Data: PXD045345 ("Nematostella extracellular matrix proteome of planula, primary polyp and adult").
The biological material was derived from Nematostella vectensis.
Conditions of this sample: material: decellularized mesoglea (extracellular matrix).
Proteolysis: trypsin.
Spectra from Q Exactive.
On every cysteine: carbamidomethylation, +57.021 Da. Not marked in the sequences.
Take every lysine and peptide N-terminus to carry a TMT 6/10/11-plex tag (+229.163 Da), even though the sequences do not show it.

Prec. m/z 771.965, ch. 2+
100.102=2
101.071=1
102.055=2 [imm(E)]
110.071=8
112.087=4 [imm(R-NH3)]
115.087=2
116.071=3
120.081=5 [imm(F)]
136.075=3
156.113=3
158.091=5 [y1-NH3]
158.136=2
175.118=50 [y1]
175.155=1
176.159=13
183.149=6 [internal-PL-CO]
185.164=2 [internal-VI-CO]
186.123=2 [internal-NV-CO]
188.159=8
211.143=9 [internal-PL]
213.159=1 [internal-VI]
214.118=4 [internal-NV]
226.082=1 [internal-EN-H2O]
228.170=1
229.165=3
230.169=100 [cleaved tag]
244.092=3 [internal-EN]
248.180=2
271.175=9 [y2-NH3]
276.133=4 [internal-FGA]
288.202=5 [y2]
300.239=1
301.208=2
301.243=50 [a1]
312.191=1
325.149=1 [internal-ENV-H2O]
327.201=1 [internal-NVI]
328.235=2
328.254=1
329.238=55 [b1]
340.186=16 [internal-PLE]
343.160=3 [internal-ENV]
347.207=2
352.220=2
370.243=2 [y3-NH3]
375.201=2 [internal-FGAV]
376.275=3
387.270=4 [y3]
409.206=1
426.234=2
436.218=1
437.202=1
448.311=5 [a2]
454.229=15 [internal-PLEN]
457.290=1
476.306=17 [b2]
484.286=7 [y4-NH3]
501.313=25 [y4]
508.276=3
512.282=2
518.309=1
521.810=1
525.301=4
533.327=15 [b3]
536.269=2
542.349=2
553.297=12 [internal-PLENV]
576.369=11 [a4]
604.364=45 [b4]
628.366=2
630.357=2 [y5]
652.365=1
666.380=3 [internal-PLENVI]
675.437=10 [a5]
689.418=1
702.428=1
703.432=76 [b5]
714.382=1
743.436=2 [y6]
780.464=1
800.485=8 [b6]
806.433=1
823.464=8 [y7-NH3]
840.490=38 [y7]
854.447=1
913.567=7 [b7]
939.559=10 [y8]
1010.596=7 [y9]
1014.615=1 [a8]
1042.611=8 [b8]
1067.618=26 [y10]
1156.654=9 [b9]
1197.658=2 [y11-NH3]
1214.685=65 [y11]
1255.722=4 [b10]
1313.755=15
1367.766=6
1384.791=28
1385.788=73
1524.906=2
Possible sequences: {"VFGAVPLENVIR": "99%"}
Modified residues: only the fixed ones | Elemental formula: C69[13C]4H120N17[15N]O18 | Explained intensity: 78% | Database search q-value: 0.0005 | Protein match: Nuclear respiratory factor 1 NLS/DNA-binding dimerisation domain-containing protein (NEMVEDRAFT_v1g192750, A7SRK9) | Location: 123-134 | Residues the ladder does not order: none